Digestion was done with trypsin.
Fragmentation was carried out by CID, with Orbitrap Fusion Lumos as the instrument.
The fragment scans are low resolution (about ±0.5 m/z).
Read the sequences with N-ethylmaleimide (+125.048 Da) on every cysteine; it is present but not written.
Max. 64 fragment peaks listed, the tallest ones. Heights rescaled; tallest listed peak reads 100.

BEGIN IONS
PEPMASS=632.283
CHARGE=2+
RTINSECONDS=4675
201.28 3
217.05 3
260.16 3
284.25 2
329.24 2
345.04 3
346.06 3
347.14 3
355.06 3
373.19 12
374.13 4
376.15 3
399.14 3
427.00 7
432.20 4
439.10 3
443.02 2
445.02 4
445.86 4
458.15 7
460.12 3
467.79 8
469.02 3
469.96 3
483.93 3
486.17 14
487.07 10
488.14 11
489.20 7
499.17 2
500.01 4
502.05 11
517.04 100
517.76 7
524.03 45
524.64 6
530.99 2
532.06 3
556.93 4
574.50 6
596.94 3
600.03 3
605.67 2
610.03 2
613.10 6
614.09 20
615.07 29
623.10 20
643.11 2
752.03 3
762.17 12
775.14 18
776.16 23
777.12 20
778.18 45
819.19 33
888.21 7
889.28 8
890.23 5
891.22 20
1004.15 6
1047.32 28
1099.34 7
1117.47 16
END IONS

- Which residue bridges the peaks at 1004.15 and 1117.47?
  The residue matching the gap of 113.32 is leucine or isoleucine (L/I), residue mass 113.08.

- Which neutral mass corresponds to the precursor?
  1262.551 Da, calculated as (m/z − 1.00728) × 2.

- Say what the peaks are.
  217.05 is b_2 | 260.16 is y_2 | 373.19 is y_3 | 374.13 is y_3 iso1 | 427.00 is b_3-H2O | 445.02 is b_3 | 483.93 is b_4-H2O | 502.05 is b_4 | 524.03 is y_8++ | 615.07 is b_5-H2O | 623.10 is precursor-H2O++ | 762.17 is b_6 or y_6 | 819.19 is y_7 | 891.22 is b_7 | 1004.15 is b_8 | 1047.32 is y_8 | 1099.34 is b_9-H2O | 1117.47 is b_9

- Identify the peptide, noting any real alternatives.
  DTCGMEELLK
Assignment confidence: high

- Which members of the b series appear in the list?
  b2, b3, b4, b7, b8 and b9.

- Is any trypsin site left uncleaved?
  None were missed.

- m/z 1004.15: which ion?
  m/z 1004.15 is due to b_8, that is, the first 8 residues (DTCGMEEL), charge 1+.